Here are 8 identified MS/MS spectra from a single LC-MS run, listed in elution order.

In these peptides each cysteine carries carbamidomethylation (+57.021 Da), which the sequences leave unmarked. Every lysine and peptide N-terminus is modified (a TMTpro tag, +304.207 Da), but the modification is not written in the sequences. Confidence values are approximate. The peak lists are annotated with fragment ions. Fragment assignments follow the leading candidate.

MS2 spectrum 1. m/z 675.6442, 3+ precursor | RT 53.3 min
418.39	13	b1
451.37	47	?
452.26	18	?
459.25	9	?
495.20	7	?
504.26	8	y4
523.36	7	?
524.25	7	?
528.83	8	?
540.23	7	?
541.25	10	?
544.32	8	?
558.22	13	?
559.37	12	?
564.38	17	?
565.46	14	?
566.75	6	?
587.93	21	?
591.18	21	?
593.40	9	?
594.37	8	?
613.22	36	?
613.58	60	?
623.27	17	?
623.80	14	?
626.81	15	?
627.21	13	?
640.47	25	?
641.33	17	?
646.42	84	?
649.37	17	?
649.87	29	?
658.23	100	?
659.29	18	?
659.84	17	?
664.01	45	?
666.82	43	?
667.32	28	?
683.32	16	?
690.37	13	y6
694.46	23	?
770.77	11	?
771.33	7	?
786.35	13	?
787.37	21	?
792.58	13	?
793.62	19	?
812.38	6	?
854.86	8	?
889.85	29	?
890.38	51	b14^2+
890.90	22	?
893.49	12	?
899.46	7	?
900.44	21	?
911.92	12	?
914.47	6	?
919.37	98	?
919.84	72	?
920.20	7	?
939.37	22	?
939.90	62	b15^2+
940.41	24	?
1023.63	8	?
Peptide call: LPDDDDADSSGETRVE
Estimated confidence: 0.90
Elemental formula: C75[13C]7H130N20[15N]2O37 | Cleavages seen: 5 of 15 | Taxon: Streptomyces formicae

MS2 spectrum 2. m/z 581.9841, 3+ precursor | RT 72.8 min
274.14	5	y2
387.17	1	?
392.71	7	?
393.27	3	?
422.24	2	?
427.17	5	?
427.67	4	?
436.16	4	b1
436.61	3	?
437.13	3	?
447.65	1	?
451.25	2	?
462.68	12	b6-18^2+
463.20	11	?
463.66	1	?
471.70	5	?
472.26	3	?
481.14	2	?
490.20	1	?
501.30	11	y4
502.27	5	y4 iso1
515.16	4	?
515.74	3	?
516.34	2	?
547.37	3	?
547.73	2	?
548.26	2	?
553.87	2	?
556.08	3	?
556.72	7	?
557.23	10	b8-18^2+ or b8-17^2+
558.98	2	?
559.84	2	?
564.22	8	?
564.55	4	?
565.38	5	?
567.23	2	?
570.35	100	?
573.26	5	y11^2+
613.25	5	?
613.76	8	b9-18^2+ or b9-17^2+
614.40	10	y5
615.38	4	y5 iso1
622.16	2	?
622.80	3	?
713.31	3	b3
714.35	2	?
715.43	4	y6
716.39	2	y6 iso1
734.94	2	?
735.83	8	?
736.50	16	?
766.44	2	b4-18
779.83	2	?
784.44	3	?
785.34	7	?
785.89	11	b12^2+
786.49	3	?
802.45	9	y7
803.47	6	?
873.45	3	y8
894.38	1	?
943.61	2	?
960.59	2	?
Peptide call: MYNASASTLNLVR
Estimated confidence: 0.99
Elemental formula: C69[13C]7H127N19[15N]2O23S | Cleavages seen: 10 of 12 | Taxon: Streptomyces formicae

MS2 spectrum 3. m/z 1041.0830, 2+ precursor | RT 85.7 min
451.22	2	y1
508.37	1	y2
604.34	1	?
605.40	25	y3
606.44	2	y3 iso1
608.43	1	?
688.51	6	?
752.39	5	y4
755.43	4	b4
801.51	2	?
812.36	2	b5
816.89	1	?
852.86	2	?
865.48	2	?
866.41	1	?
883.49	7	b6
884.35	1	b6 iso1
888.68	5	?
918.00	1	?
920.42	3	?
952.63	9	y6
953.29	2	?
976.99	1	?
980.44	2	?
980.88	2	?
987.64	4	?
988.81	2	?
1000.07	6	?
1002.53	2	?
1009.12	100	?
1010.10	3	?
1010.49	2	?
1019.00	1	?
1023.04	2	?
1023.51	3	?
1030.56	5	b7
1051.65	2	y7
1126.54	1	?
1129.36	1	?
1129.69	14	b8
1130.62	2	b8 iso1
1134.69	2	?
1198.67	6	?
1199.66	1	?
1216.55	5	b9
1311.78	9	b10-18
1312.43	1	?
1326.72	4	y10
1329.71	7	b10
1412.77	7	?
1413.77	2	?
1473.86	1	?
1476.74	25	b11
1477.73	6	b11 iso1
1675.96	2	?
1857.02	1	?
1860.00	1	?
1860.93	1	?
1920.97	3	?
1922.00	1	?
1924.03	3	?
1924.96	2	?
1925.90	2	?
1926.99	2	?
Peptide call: TTTFGAFVSLM[+15.9949]PGK
Estimated confidence: 0.99
Elemental formula: C83[13C]14H155N17[15N]4O26S | Cleavages seen: 10 of 13 | Taxon: Streptomyces formicae

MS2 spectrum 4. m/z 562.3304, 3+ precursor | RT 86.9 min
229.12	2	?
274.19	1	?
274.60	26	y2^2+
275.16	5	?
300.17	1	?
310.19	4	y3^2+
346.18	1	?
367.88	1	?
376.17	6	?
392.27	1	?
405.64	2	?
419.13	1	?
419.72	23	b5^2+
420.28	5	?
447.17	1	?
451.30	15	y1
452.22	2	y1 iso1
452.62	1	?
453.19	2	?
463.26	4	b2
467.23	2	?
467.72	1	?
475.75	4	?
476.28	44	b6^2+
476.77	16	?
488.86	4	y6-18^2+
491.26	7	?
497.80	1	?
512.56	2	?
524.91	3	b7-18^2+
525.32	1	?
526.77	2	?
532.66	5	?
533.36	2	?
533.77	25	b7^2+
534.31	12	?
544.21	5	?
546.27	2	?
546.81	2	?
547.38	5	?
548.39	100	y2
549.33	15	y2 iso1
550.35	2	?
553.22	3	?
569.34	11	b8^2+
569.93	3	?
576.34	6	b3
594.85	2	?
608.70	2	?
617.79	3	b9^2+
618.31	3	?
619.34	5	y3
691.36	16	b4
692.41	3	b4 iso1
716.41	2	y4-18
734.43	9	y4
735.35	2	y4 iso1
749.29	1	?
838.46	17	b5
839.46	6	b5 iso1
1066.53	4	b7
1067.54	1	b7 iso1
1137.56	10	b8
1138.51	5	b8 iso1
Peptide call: SALDFLDAPK
Estimated confidence: 0.99
Elemental formula: C65[13C]14H127N13[15N]4O22 | Cleavages seen: 8 of 9

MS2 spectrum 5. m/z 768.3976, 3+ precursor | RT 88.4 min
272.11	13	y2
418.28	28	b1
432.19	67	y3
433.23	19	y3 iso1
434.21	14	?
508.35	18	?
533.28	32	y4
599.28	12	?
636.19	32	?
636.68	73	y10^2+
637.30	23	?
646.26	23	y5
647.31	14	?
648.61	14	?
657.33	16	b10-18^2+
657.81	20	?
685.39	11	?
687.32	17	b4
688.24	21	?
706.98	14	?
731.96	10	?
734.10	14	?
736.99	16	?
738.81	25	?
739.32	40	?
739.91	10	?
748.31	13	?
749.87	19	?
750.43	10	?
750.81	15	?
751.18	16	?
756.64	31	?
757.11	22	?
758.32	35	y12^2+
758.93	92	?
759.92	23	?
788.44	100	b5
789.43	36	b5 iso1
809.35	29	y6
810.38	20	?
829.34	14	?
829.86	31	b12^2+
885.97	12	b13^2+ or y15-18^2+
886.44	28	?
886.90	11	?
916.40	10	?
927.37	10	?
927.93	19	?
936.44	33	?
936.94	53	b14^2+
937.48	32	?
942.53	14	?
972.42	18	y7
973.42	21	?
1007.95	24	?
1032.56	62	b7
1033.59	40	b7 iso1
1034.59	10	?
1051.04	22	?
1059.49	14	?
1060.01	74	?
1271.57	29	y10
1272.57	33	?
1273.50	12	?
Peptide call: LPDGTPFPTTYYLTCPR
Estimated confidence: 0.99
Elemental formula: C100[13C]7H160N22[15N]2O30S | Cleavages seen: 10 of 16 | Taxon: Streptomyces formicae

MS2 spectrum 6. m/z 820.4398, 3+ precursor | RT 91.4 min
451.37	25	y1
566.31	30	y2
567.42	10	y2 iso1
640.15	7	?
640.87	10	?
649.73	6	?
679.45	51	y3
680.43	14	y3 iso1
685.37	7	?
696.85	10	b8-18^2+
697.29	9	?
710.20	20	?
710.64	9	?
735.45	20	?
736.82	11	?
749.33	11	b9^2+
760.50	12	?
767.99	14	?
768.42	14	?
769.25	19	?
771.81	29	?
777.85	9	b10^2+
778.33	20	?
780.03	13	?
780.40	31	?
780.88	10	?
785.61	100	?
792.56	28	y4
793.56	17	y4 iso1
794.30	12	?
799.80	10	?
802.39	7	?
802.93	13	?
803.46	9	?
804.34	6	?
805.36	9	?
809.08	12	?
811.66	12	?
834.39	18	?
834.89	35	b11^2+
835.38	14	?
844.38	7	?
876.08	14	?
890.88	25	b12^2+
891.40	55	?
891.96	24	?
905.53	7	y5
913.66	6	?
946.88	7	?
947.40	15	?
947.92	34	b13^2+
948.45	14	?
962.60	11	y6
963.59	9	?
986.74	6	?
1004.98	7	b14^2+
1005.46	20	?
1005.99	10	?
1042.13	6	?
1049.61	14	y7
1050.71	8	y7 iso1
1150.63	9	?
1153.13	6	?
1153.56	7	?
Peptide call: MCWHYNTLSGLILDK
Estimated confidence: 0.99
Elemental formula: C99[13C]14H177N23[15N]4O29S2 | Cleavages seen: 7 of 14 | Taxon: Streptomyces formicae

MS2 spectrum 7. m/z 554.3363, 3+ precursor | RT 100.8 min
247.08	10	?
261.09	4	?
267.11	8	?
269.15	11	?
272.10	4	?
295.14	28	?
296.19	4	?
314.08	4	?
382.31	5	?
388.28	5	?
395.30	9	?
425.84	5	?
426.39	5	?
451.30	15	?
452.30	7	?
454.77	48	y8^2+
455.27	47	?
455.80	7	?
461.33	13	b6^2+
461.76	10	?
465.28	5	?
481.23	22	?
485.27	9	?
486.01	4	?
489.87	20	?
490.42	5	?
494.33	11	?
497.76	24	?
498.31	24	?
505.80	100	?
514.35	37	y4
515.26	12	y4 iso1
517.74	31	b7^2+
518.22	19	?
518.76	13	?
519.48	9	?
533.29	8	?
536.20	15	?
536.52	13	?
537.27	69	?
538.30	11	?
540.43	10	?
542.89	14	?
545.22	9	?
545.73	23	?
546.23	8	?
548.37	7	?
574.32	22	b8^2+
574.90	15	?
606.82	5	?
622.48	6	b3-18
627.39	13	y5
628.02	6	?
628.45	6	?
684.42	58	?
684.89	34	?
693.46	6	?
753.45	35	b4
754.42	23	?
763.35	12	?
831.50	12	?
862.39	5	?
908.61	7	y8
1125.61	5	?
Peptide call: FTSLPAILPELR
Estimated confidence: 0.90
Elemental formula: C72[13C]7H130N16[15N]2O20 | Cleavages seen: 4 of 11 | Taxon: Streptomyces formicae

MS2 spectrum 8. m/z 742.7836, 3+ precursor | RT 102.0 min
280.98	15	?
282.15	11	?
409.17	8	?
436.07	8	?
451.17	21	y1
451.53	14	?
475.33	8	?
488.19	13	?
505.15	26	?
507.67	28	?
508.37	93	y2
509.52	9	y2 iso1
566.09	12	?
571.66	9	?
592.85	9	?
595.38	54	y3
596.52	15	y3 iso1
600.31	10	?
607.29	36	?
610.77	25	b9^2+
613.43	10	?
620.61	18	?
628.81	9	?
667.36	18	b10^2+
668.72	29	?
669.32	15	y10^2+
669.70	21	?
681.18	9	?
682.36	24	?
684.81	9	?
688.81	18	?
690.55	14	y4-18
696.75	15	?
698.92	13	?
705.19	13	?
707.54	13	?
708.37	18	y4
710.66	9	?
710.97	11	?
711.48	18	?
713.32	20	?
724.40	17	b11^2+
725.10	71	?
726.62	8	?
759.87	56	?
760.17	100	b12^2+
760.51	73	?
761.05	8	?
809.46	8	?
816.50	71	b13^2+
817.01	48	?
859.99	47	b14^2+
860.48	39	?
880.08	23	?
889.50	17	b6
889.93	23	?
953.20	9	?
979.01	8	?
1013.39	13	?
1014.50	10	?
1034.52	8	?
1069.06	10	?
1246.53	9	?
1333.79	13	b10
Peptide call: TLVGTLPAYLNALSGK
Estimated confidence: 0.90
Elemental formula: C90[13C]14H174N20[15N]4O28 | Cleavages seen: 8 of 15 | Taxon: Streptomyces formicae

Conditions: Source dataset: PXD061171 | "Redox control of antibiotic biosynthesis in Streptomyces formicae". Species of origin: Streptomyces formicae. Recorded for this sample: material: whole-cell biomass; medium: SFM agar; time: 5 days growth. The enzyme used for digestion was trypsin. Instrument: Orbitrap Eclipse, CID. Low-resolution MS/MS; allow 0.5 m/z on fragment masses.